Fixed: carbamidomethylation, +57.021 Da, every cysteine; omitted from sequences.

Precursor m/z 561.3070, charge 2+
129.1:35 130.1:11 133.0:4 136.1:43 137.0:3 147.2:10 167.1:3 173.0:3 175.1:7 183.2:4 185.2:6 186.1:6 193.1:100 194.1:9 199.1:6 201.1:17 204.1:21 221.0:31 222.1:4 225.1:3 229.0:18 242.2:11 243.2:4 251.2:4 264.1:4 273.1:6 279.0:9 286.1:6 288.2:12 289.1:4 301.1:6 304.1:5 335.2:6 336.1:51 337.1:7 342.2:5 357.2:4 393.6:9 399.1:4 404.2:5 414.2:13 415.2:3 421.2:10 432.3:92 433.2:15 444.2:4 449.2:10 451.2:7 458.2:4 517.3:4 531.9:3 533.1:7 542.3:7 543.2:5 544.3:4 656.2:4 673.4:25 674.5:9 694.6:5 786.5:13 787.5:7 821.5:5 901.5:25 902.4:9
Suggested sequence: GYN(deam)LLKPMGK 0.99
Molecular formula: C51H84N12O14S; Theoretical neutral mass: 1120.5951 Da; Precursor mass error: +3.9 ppm; Matched intensity: 66%; Bonds covered: 7 of 9; Neutral mass: 1120.599 Da
Peak identities:
ion	m/z
y1-H2O	129.1
imm. Y	136.1
y1	147.2
a2	193.1
y2	204.1
b2	221.0
y3	335.2
b3	336.1
y4-H2O	414.2
a4	421.2
y4	432.3
y4 iso1	433.2
b4	449.2
y5-H2O	542.3
y6	673.4
y6 iso1	674.5
y7	786.5
y8	901.5
y8 iso1	902.4

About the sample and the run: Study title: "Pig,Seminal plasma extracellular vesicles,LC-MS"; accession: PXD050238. The origin of the sample is Sus scrofa domesticus. Sample conditions: strain: Yorkshire; material: seminal plasma extracellular vesicles; extract: ultracentrifugation-isolated vesicles, urea lysis, FASP trypsin digest. Peptides were produced with trypsin as the protease. The fragmentation method was HCD, and the measurements were made on Orbitrap Fusion. Fragment masses are of low resolution, good to about 0.5 m/z.